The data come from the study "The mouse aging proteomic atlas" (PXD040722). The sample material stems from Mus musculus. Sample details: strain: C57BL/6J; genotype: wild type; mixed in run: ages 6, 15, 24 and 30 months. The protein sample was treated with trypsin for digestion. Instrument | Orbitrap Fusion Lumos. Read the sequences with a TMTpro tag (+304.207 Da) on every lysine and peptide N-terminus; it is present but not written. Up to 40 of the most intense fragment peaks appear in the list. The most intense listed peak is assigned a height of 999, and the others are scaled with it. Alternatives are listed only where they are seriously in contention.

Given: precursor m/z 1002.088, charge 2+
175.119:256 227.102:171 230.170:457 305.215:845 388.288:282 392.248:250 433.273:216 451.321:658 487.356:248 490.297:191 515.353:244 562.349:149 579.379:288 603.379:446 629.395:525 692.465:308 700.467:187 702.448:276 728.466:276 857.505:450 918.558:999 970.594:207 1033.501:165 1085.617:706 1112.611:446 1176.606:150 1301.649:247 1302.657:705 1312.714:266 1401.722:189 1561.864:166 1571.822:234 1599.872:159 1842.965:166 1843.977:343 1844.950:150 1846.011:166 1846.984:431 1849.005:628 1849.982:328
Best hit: PLNVEIDPEIQK (prob. 80%); else PLNVELDPEIQK (prob. 15%)
The I/L forms fit the peaks equally well.
Peaks accounted for (top candidate): whole tag 305.215; y1 451.321; a2 487.356; b2 515.353; y2-NH3 562.349; y2 579.379; b3 629.395; y3 692.465; a4 700.467; b4 728.466; b5 857.505; y5 918.558; b6 970.594; b7 1085.617